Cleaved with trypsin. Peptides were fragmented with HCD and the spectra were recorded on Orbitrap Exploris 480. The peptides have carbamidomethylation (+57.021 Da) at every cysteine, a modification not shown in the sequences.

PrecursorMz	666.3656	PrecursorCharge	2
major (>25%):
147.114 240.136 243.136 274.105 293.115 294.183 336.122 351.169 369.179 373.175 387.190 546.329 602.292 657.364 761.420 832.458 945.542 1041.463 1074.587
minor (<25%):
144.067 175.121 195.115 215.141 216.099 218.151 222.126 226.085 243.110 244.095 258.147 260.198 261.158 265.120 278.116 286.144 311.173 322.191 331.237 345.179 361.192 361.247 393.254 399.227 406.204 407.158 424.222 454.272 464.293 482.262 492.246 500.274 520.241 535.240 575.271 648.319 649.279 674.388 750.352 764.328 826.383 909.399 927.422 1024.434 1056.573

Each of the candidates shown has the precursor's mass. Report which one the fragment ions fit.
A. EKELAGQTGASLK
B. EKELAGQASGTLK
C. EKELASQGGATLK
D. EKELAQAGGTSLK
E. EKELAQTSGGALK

C.

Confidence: almost certain
Ion assignments: 240.136 (b2-H2O); 832.458 (y9); 761.420 (y8); 1074.587 (y11); 945.542 (y10); 147.114 (y1); 243.136 (int(EL)); 387.190 (b3); 546.329 (y6); 369.179 (b3-H2O); 657.364 (prec-H2O^2); 258.147 (b2); 215.141 (int(TL)); 674.388 (y7); 260.198 (y2); 361.247 (y3); 1056.573 (y11-H2O); 482.262 (b4-H2O); 500.274 (b4); 216.099 (int(SQ)); 243.110 (int(QGG))